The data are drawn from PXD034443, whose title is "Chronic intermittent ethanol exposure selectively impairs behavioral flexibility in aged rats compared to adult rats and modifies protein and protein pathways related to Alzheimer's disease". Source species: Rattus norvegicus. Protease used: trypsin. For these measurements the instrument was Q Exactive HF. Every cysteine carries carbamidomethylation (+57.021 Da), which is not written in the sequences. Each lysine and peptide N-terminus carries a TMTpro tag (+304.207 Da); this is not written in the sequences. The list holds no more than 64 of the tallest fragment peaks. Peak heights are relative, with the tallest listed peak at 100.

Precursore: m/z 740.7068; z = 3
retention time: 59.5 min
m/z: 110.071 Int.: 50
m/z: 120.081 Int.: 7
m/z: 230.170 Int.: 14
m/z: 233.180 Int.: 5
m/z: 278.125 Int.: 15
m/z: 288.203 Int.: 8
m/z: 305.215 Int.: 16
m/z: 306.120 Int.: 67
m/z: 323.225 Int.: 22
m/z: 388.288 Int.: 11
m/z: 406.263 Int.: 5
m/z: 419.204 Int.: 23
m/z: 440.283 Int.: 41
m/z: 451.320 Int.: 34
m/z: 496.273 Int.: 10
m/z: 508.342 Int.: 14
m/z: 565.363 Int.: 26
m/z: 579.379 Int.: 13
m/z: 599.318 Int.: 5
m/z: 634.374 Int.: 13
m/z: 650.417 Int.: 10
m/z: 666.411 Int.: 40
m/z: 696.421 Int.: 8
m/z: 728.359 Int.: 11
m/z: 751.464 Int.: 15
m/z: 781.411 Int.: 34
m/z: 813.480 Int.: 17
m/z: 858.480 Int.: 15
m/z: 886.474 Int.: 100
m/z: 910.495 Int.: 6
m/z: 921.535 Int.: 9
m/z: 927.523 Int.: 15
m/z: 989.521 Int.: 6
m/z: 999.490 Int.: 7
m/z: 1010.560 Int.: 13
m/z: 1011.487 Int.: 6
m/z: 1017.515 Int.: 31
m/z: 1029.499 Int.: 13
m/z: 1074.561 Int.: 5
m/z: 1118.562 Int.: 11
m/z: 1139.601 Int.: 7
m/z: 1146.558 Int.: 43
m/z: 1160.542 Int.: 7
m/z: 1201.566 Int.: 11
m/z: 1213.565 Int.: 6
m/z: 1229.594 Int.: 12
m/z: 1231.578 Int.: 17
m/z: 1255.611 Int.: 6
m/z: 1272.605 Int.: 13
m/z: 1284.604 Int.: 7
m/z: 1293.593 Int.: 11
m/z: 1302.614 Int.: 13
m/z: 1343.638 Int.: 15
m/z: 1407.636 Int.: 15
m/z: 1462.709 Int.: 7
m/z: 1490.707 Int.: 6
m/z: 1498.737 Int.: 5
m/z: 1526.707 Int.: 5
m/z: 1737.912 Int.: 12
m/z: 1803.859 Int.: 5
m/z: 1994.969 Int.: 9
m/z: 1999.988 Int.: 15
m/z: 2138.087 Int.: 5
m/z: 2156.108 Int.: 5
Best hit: Q[-17.0265]GHIYMEM[+15.9949]NFTNK
Estimated confidence: more likely than not
Neutral mass: 2219.099 Da
Explained peaks:
m/z: 110.071 Int.: 50 imm H
m/z: 120.081 Int.: 7 imm F
m/z: 230.170 Int.: 14 none
m/z: 233.180 Int.: 5 none
m/z: 278.125 Int.: 15 none
m/z: 288.203 Int.: 8 none
m/z: 305.215 Int.: 16 whole tag
m/z: 306.120 Int.: 67 none
m/z: 323.225 Int.: 22 none
m/z: 388.288 Int.: 11 none
m/z: 406.263 Int.: 5 none
m/z: 419.204 Int.: 23 none
m/z: 440.283 Int.: 41 none
m/z: 451.320 Int.: 34 y1
m/z: 496.273 Int.: 10 none
m/z: 508.342 Int.: 14 none
m/z: 565.363 Int.: 26 y2
m/z: 579.379 Int.: 13 none
m/z: 599.318 Int.: 5 none
m/z: 634.374 Int.: 13 none
m/z: 650.417 Int.: 10 none
m/z: 666.411 Int.: 40 y3
m/z: 696.421 Int.: 8 none
m/z: 728.359 Int.: 11 none
m/z: 751.464 Int.: 15 none
m/z: 781.411 Int.: 34 none
m/z: 813.480 Int.: 17 y4
m/z: 858.480 Int.: 15 a5
m/z: 886.474 Int.: 100 b5
m/z: 910.495 Int.: 6 y5-NH3
m/z: 921.535 Int.: 9 none
m/z: 927.523 Int.: 15 y5
m/z: 989.521 Int.: 6 a6
m/z: 999.490 Int.: 7 none
m/z: 1010.560 Int.: 13 y6-CH4SO
m/z: 1011.487 Int.: 6 none
m/z: 1017.515 Int.: 31 b6
m/z: 1029.499 Int.: 13 none
m/z: 1074.561 Int.: 5 y6
m/z: 1118.562 Int.: 11 a7
m/z: 1139.601 Int.: 7 y7-CH4SO
m/z: 1146.558 Int.: 43 b7
m/z: 1160.542 Int.: 7 none
m/z: 1201.566 Int.: 11 none
m/z: 1213.565 Int.: 6 none
m/z: 1229.594 Int.: 12 b8-CH4SO
m/z: 1231.578 Int.: 17 none
m/z: 1255.611 Int.: 6 none
m/z: 1272.605 Int.: 13 none
m/z: 1284.604 Int.: 7 none
m/z: 1293.593 Int.: 11 b8
m/z: 1302.614 Int.: 13 none
m/z: 1343.638 Int.: 15 b9-CH4SO
m/z: 1407.636 Int.: 15 b9
m/z: 1462.709 Int.: 7 none
m/z: 1490.707 Int.: 6 b10-CH4SO
m/z: 1498.737 Int.: 5 none
m/z: 1526.707 Int.: 5 none
m/z: 1737.912 Int.: 12 none
m/z: 1803.859 Int.: 5 none
m/z: 1994.969 Int.: 9 none
m/z: 1999.988 Int.: 15 none
m/z: 2138.087 Int.: 5 none
m/z: 2156.108 Int.: 5 none